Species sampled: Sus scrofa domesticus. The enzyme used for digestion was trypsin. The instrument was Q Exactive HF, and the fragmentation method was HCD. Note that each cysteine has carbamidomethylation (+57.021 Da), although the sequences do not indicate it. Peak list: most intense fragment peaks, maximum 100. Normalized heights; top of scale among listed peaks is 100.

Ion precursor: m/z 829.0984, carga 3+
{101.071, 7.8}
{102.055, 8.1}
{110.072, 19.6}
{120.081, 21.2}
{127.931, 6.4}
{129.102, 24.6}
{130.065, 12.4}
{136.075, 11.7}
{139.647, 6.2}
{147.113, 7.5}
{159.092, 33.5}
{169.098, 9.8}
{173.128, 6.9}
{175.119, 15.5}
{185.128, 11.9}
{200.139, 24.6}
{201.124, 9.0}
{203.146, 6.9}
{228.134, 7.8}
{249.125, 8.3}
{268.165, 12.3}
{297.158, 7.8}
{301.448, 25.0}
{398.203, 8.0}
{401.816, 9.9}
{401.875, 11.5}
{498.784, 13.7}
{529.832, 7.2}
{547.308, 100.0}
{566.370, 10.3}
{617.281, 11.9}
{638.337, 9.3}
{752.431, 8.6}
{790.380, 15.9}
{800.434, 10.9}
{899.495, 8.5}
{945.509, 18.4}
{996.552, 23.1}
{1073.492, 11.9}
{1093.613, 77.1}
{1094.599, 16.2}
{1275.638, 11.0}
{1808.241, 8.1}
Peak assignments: 101.071 (Q immonium) | 102.055 (E immonium) | 136.075 (Y immonium) | 159.092 (W immonium) | 169.098 (int AP) | 173.128 (int IS-CO) | 175.119 (y1) | 185.128 (int AL) | 200.139 (a2) | 201.124 (int IS) | 228.134 (b2) | 297.158 (b3-H2O) | 498.784 (y9^2) | 547.308 (y10^2) | 800.434 (y7) | 899.495 (y8) | 996.552 (y9) | 1093.613 (y10)
Candidate: NISINTVTYEWAPPVQNQALAR (confidence 90%)
Modified residues: none | Elemental formula: C111H173N31O34 | Monoisotopic mass: 2484.2761 Da | Precursor error: -1.1 ppm | Bond coverage: 6 of 21 | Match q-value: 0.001 | Protein match: Testin (TES, Q2QLE3) | Species: Sus scrofa | Stretches of unproven order: N1-I2, S3-A12, Q16-A21